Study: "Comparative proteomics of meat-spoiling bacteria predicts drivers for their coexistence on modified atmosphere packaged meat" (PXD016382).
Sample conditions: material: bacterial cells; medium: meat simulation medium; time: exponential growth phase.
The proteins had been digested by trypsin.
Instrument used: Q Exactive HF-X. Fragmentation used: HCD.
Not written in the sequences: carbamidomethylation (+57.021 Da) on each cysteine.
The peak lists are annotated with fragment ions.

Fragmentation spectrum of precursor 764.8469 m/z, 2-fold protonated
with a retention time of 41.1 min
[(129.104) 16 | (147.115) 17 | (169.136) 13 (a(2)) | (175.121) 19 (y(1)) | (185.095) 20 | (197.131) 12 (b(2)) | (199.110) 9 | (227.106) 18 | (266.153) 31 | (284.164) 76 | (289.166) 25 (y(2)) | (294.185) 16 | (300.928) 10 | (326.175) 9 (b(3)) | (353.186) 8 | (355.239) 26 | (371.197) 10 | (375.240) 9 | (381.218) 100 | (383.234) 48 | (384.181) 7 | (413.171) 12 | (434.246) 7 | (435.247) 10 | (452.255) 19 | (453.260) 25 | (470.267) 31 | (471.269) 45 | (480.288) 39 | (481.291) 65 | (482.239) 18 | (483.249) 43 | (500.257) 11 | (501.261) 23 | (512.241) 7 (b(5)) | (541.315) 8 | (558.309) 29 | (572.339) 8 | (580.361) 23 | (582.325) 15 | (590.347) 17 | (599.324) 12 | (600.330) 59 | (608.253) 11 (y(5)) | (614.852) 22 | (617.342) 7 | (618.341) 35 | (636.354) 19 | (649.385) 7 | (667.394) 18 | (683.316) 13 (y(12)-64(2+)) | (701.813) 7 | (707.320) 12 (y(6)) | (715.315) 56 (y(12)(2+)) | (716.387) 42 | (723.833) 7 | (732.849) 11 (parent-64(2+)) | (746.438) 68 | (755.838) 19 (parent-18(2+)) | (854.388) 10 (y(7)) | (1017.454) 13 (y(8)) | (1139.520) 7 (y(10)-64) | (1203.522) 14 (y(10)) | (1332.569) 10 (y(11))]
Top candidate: VPEGEYFVM[Oxidation]GDNR
Estimated confidence: 0.90
Molecular formula: C66H97N17O23S | Calculated mass: 1527.6664 Da | Error: +8.4 ppm | Intensity explained: 18% | Bonds covered: 9 of 12 | Source protein: Signal peptidase I (lepB, A0AAW9JVG0) | Taxon: Carnobacterium maltaromaticum | Order not fixed by the main ion series: G4-E5, M9-D11